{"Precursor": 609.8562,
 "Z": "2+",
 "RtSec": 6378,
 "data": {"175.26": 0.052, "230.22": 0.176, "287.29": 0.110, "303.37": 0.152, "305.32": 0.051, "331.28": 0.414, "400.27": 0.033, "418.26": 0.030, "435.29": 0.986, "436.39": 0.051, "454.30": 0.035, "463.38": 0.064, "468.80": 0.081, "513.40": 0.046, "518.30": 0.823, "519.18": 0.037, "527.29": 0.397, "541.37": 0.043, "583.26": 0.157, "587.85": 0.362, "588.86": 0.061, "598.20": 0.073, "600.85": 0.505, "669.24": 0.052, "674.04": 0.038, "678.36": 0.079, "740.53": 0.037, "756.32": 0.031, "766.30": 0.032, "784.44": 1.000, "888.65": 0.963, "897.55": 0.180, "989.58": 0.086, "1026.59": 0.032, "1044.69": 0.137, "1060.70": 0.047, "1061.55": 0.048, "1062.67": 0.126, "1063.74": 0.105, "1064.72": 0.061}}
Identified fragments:
175.26  y1
435.29  y3
678.36  y6
888.65  y8
331.28  b1
541.37  b3
598.20  b4
669.24  b5
784.44  b6
897.55  b7
1044.69  b8
305.32  y2-NH3
418.26  y3-NH3
1026.59  b8-H2O
303.37  a1
400.27  a2
513.40  a3
600.85  precursor-H2O^2
436.39  y3 M+1
Possible sequences:
1) [+229.1629]-TPLGADLFR (0.99)
Chemical formula: C53[13C]4H92N13[15N]O15; Theoretical neutral mass: 1217.6971 Da; Precursor mass error: +0.6 ppm; Intensity explained: 63%; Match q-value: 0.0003; Observed mass: 1217.698 Da; Order not shown by the fragments: P2-L3

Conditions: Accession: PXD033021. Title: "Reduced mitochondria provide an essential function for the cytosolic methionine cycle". Sample source (organism): Paratrimastix pyriformis. The sample: material: cells; tmt channels: differential centrifugation subcellular fractions (LOPIT). Cleaved with trypsin. The instrument was Orbitrap Fusion, and the fragmentation method was CID. Expect fragment mass errors of up to 0.5 m/z.